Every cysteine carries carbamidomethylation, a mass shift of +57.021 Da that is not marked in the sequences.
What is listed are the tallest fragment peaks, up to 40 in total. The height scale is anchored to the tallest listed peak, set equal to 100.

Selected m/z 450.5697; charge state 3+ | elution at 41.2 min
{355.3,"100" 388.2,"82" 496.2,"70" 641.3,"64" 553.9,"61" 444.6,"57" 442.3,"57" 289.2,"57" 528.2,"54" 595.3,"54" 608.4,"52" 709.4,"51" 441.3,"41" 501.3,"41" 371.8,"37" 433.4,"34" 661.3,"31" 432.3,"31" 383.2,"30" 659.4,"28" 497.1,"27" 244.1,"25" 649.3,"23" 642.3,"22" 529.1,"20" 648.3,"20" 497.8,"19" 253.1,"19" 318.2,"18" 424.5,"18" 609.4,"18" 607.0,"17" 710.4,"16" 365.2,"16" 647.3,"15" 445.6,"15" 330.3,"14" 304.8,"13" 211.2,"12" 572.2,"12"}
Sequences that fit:
  HDAFGITGGHIPK	99%
Modified residues: none; Precursor mass error: -1.1 ppm; Cleavages seen: 6 of 12; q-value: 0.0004; From protein: 3-methyl-2-oxobutanoate hydroxymethyltransferase (panB, Q8X929); Protein positions: 216-228; Organism: Escherichia coli; Observed mass: 1348.687 Da; Order taken from the database: A3-G5, G8-I11, P12-K13
Labelled peaks: y2 = 244.1; b2 = 253.1; y6++ = 304.8; y7++ = 355.3; b7++ = 371.8; prec-H2O+++ = 444.6; b5 = 528.2; b5 isotope = 529.1; b11++ = 553.9; y12++ = 607.0; y6 = 608.4; y6 isotope = 609.4; b6 = 641.3; b6 isotope = 642.3; y7 = 709.4; y7 isotope = 710.4

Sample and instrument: Sample from Escherichia coli. In vitro reduction of oxidized formylated substrate by MsrA or MsrB; peptides analysed on a 30 cm C18 nanoLC column with an Easy nLC-1200 coupled to an Orbitrap Fusion Lumos, positive mode, data-dependent acquisition with CID ion-trap MS2. Sample details: method: C18 nanoLC, Orbitrap Fusion Lumos, positive mode, DDA CID. The peptides come from proteins digested with trypsin. Fragmentation technique: CID. Fragment m/z values are accurate only to about 0.5.